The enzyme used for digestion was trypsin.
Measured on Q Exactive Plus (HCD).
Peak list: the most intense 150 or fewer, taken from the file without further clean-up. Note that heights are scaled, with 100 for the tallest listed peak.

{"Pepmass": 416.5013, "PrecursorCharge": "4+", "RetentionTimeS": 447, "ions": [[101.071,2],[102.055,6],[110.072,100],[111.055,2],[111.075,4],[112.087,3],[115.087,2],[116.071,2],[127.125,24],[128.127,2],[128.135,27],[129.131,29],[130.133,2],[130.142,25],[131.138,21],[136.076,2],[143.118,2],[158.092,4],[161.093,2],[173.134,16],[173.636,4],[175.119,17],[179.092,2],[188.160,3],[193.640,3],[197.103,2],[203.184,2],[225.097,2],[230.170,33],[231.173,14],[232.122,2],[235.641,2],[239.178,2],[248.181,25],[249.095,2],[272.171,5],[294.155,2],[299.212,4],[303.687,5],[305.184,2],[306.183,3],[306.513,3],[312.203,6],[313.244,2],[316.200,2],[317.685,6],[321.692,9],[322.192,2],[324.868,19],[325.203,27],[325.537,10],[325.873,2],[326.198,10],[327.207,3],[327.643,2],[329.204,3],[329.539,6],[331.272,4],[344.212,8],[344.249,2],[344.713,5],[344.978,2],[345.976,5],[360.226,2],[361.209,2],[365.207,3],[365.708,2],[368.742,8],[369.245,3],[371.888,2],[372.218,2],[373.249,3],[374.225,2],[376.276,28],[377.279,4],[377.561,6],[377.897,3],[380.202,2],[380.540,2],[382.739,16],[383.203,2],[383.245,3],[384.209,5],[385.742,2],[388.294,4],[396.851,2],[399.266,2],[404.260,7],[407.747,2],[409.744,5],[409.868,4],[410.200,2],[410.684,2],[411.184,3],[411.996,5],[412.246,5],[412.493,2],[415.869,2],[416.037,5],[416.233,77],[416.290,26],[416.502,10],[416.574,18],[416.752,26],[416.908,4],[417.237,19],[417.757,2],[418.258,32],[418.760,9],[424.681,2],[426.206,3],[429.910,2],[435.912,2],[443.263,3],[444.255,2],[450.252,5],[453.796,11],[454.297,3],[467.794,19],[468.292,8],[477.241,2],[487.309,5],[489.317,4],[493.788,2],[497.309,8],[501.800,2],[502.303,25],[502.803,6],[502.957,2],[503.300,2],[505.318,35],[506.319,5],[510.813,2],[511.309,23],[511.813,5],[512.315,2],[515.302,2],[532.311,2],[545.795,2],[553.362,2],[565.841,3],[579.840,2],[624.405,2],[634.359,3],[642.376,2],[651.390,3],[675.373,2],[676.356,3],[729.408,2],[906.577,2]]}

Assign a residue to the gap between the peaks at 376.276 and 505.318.
The gap is 129.042, which matches glutamate (E), residue mass 129.043.

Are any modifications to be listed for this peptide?
Yes, this peptide has a TMT 6/10/11-plex tag on the N-terminus and a TMT 6/10/11-plex tag on K10.

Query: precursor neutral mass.
1661.976 Da, found by subtracting 1.00728 from the m/z and multiplying the difference by 4.

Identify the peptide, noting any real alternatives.
[+229.1629]-RQHLAVSHEK[+229.1629] 99%

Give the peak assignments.
376.276: y_1
505.318: y_2
642.376: y_3
321.692: y_3++
729.408: y_4
365.207: y_4++
193.640: b_1++
651.390: b_3
326.198: b_3++
382.739: b_4++
418.258: b_5++
467.794: b_6++
511.309: b_7++
579.840: b_8++
429.910: b_9+++
487.309: y_2-H2O
497.309: b_2-NH3
634.359: b_3-NH3
317.685: b_3-NH3++
374.225: b_4-NH3++
409.744: b_5-NH3++
502.303: b_7-H2O++
411.996: parent-H2O++++
412.246: parent-NH3++++
416.502: parent++++
197.103: SH-CO internal
225.097: SH internal
101.071: Imm-Q
102.055: Imm-E
110.072: Imm-H
112.087: Imm-R-NH3
230.170: tag ion
127.125: reporter
128.127: reporter
128.135: reporter
129.131: reporter
130.133: reporter
130.142: reporter
131.138: reporter
111.075: Imm-H 13C
322.192: y_3++ 13C
365.708: y_4++ 13C
377.279: y_1 13C
412.493: parent-NH3++++ 13C
418.760: b_5++ 13C
468.292: b_6++ 13C
502.803: b_7-H2O++ 13C
503.300: b_7-H2O++ 13C2
506.319: y_2 13C
511.813: b_7++ 13C
512.315: b_7++ 13C2

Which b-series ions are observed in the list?
b1, b3, b4, b5, b6, b7, b8 and b9.